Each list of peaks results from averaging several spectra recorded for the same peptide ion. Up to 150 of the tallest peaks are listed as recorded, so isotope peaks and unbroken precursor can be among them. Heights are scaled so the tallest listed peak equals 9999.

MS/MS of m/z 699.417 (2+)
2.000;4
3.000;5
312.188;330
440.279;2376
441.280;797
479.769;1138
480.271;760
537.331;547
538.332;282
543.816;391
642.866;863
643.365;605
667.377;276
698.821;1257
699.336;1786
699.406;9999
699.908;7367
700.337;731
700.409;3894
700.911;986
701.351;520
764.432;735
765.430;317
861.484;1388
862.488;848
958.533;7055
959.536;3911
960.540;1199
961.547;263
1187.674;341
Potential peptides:
  LPTKPPPPAQPVR	99%
Modified residues: none | Theoretical neutral mass: 1396.8191 Da | Explained intensity: 92% | Backbone bonds with an ion: 7 of 12
Interpreted peaks:
  699.406 precursor(2+)
  699.908 precursor(2+) 13C
  958.533 y9
  959.536 y9 13C
  700.409 precursor(2+) 13C2
  440.279 b4
  861.484 y8
  960.540 y9 13C2
  479.769 y9(2+)
  700.911 precursor(2+) 13C3
  642.866 y12(2+)
  862.488 y8 13C
  441.280 b4 13C
  480.271 y9(2+) 13C
  764.432 y7
  643.365 y12(2+) 13C
  537.331 b5
  543.816 y10(2+)
  1187.674 y11
  312.188 b3
  765.430 y7 13C
  538.332 b5 13C
  667.377 y6
  961.547 y9 13C3

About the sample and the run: The sample comes from Zea mays. Fragmentation was done with CID.